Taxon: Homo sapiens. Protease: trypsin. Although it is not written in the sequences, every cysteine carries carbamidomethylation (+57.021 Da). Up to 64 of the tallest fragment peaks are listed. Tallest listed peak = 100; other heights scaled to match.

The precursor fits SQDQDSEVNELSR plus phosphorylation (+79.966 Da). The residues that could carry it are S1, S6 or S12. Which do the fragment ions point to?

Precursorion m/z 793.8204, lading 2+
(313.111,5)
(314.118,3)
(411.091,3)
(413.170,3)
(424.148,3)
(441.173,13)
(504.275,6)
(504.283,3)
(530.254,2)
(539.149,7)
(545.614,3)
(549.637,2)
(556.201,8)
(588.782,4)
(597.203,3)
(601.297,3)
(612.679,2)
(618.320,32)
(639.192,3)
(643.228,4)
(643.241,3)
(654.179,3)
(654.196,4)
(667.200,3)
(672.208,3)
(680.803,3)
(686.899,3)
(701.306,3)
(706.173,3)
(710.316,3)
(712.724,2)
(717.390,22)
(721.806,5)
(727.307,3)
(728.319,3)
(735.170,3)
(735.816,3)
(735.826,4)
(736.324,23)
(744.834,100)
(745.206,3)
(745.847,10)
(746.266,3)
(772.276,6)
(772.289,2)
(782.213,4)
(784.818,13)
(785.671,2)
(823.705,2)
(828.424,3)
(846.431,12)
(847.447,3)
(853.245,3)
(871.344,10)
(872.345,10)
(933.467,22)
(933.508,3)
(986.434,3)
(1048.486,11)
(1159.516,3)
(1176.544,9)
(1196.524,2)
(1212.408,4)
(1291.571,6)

With the modification at S1, the peptide reads S(+79.97)QDQDSEVNELSR. The signal assigned to y8 at 933.467, y9 at 1048.486 and y10 at 1176.544 is compatible with S1 and not with S6. y5 at 618.320, y6 at 717.390 and y8 at 933.467 can be matched with the modification on S1, but not with it on S12.

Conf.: 0.99
What each peak is: 744.834 prec-H3PO4++ | 618.320 y5 | 717.390 y6 | 933.467 y8 | 441.173 b4-H3PO4 | 784.818 prec-H2O++ | 846.431 y7 | 1048.486 y9 | 872.345 b8-H3PO4 13C | 871.344 b8-H3PO4 | 1176.544 y10 | 556.201 b5-H3PO4 | 539.149 b4 | 1291.571 y11 | 504.275 y4 | 772.276 b7-H3PO4 | 313.111 b3-H3PO4 | 588.782 y10++ | 643.228 b6-H3PO4 | 1212.408 b10 | 701.306 y12-H2O++ | 710.316 y12++ | 654.179 b5 | 828.424 y7-H2O | 411.091 b3 | 1159.516 y10-NH3 | 601.297 y5-NH3